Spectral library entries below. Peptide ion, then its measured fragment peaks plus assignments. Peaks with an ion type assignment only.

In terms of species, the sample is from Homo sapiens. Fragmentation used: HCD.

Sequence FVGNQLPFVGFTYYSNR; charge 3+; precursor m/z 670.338
101.072 / 162 "immonium Q"
120.081 / 1000 "immonium F"
129.102 / 224 "int VG-CO"
129.112 / 33 "immonium R"
136.076 / 359 "immonium Y"
157.097 / 32 "int VG"
175.119 / 146 "y1"
217.134 / 110 "int PF-CO"
219.149 / 179 "a2"
242.150 / 32 "int QL"
243.108 / 45 "int NQ"
245.128 / 86 "int PF"
247.142 / 32 "b2"
300.129 / 47 "int GNQ"
344.196 / 32 "int PFV"
376.193 / 42 "y3"
539.256 / 300 "y4"
642.326 / 44 "b6-NH3"
659.349 / 167 "b6"
702.320 / 348 "y5"
756.393 / 35 "b7"
803.364 / 327 "y6"
886.456 / 33 "b8-NH3"
903.471 / 142 "b8"
950.442 / 54 "y7"
989.437 / 35 "y8-H2O"
990.443 / 38 "y8-NH3"
1007.462 / 267 "y8"
1106.512 / 49 "y9"
1350.655 / 38 "y11"
Confidence in the match: almost certain